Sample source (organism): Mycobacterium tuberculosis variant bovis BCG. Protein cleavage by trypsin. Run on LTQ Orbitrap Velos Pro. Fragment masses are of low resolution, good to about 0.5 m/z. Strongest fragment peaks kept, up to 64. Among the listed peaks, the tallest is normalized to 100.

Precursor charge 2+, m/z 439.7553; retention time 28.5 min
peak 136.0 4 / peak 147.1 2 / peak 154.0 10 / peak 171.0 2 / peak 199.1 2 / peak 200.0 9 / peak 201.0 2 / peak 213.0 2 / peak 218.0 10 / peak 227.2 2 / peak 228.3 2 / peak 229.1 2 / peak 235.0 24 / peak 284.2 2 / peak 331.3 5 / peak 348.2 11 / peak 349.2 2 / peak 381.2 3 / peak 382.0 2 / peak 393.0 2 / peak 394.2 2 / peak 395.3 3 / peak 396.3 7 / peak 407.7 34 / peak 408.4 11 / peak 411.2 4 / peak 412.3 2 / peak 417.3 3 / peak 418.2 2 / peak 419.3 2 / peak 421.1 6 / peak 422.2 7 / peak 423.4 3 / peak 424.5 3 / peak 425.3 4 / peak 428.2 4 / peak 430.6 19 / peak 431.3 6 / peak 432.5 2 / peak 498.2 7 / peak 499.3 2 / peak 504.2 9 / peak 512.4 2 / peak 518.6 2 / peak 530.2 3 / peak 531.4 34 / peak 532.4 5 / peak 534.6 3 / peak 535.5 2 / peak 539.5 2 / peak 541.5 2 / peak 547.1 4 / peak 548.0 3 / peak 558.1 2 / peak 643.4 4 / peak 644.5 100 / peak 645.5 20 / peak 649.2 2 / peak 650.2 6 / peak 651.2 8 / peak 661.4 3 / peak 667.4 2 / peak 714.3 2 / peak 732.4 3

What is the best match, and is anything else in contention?
SM(ox)LSLLAK
Reliability: 0.99

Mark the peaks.
218.0,y2 or b2-17
235.0,b2
331.3,y3
348.2,b3
396.3,y7^2+
430.6,prec-18^2+
530.2,b5-18
531.4,y5
532.4,y5 13C
643.4,b6-18
644.5,y6
645.5,y6 13C
661.4,b6
714.3,b7-18
732.4,b7

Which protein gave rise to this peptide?
2-methylcitrate synthase (prpC, I6Y9Q3), residues 102 to 109.

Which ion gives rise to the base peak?
The peak at m/z 644.5 is y6: the last 6 residues (LSLLAK), charge 1+.